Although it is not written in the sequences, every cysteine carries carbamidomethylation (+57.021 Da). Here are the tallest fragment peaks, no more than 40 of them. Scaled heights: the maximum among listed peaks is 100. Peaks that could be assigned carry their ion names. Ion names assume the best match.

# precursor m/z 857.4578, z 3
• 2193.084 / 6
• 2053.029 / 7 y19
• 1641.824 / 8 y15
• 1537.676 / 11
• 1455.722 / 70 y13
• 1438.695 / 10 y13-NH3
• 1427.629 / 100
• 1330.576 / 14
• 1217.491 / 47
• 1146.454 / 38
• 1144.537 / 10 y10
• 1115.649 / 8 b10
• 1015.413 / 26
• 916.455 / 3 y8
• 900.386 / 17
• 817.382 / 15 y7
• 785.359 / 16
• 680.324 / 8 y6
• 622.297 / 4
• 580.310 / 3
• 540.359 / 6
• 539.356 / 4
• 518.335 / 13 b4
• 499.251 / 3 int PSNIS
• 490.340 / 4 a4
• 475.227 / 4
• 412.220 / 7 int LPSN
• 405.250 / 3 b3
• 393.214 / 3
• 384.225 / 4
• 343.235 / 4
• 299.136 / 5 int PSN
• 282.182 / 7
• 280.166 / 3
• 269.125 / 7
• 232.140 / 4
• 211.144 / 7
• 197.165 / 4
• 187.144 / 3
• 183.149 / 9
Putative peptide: KYLLPSNISVPTINNVHTSESTR
Assignment confidence: highly likely
Mods: none
Calculated monoisotopic mass: 2569.3500 Da
Explained intensity: 33%
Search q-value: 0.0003
Measured neutral mass: 2569.352 Da
Residues the ladder does not order: K1-L3, P5-I8, S9-V10, P11-I13, T18-R23

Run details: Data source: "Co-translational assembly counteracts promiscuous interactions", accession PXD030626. Sample organism: Saccharomyces cerevisiae. Sample conditions: material: affinity pull-down eluate. Proteolysis: trypsin. Spectrometer: Orbitrap Fusion Lumos. Processing: isotope clusters collapsed and converted to charge 1; other peaks left as measured.